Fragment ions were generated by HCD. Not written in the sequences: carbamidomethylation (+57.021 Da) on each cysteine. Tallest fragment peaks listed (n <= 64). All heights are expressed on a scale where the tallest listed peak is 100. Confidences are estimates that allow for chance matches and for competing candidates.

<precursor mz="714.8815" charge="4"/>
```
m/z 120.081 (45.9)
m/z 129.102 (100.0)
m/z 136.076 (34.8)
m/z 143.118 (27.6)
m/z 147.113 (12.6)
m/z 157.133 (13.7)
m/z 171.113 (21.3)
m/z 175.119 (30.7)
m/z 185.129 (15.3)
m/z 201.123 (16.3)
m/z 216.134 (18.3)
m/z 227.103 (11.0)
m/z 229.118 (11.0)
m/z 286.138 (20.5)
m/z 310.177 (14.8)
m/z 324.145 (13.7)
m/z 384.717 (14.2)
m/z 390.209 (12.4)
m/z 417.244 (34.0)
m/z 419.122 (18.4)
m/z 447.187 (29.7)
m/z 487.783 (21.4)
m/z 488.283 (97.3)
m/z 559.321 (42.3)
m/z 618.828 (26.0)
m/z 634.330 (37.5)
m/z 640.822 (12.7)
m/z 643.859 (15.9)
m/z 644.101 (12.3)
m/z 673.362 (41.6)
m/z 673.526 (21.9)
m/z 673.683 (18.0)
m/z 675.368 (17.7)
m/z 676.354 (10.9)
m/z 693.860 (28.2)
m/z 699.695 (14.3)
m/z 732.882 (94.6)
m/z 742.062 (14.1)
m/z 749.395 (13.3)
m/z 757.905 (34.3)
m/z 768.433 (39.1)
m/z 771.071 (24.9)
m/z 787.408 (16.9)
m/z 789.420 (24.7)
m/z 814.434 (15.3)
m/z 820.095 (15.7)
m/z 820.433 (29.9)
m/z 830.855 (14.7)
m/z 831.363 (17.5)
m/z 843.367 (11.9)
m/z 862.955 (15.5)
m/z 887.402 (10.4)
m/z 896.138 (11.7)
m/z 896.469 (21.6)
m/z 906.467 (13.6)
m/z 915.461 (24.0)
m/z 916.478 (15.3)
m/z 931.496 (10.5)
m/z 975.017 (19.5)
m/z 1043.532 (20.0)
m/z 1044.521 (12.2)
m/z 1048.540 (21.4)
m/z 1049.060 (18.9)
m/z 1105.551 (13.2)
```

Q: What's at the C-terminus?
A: Arginine [R].

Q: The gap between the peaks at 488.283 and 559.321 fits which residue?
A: Gap of 71.038 observed, consistent with residue mass 71.037 for alanine (A).

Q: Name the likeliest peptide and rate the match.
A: GIDIFSKFSAYIKNTKQQNNAALER (confidence 0.99)

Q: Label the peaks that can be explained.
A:
| m/z | ion |
|---|---|
| 120.08 | immonium F |
| 136.08 | immonium Y |
| 143.12 | a2 |
| 157.13 | int(AL-CO) |
| 171.11 | b2 |
| 175.12 | y1 |
| 185.13 | int(AL) |
| 201.12 | int(ID-CO) |
| 216.13 | int(SK) |
| 229.12 | int(ID) |
| 286.14 | b3 |
| 417.24 | y3 |
| 488.28 | y4 |
| 559.32 | y5 |
| 673.36 | y6 |
| 693.86 | y12++ |
| 742.06 | y19+++ |
| 749.40 | y13-NH3++ |
| 757.91 | y13++ |
| 771.07 | y20+++ |
| 787.41 | y7 |
| 814.43 | y14++ |
| 820.10 | y21+++ |
| 820.43 | y21+++ iso1 |
| 896.14 | y23+++ |
| 896.47 | y23+++ iso1 |
| 915.46 | y8 |
| 931.50 | y16++ |
| 975.02 | y17++ |
| 1043.53 | y9 |
| 1048.54 | y18++ |

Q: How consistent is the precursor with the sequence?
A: We calculate m/z 714.8805, so the error is +1.4 ppm.

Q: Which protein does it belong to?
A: Chloride intracellular channel protein 5 (CLIC5, Q9NZA1), residues 274 to 298.

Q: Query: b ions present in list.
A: b2 and b3.